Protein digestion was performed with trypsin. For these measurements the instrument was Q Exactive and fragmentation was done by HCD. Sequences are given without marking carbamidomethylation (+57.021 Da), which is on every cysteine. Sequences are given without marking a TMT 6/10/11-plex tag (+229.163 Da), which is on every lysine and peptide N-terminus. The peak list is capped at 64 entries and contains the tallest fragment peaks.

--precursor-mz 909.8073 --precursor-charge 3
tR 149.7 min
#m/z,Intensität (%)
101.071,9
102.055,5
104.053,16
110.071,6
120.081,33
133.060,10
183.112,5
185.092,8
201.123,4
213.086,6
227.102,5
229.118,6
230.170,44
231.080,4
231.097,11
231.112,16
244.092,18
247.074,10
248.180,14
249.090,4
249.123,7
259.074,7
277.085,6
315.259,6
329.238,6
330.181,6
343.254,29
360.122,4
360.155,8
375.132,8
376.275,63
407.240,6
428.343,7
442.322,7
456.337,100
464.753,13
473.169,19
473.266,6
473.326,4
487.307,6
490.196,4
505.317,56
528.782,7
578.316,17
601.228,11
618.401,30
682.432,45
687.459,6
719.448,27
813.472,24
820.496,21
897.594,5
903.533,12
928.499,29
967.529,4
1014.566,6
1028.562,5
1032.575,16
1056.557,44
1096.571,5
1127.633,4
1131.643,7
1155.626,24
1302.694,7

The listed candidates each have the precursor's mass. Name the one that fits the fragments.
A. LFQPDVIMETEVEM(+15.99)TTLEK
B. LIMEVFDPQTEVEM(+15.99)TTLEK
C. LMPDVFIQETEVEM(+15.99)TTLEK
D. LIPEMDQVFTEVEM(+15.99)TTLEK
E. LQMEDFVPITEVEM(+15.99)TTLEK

Candidate D: LIPEMDQVFTEVEM(+15.99)TTLEK.

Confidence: confident
Assignments: 456.337 b2, 376.275 y1, 505.317 y2, 682.432 b4, 1056.557 b7, 230.170 tag ion, 120.081 Imm-F, 618.401 y3, 343.254 b1, 928.499 b6, 719.448 y4, 1155.626 b8, 813.472 b5, 820.496 y5, 473.169 internal-PEMD, 244.092 internal-DQ, 1032.575 y7-CH4SO, 104.053 Imm-M, 231.112 internal-FT-H2O, 903.533 y6-CH4SO, 231.097 internal-TE, 601.228 internal-PEMDQ, 247.074 internal-MD, 101.071 Imm-Q, 375.132 internal-MDQ, 428.343 a2, 1131.643 y8-CH4SO, 1302.694 b9, 259.074 internal-EM(+15.99)-H2O, 249.123 internal-FT, 487.307 y2-H2O, 277.085 internal-EM(+15.99), 213.086 internal-TE-H2O, 315.259 a1, 229.118 internal-EV, 227.102 internal-PE, 1028.562 a7, 1096.571 y7, 102.055 Imm-E, 967.529 y6, 201.123 internal-EV-CO, 231.080 internal-M(+15.99)T-H2O, 249.090 internal-M(+15.99)T, 1127.633 a8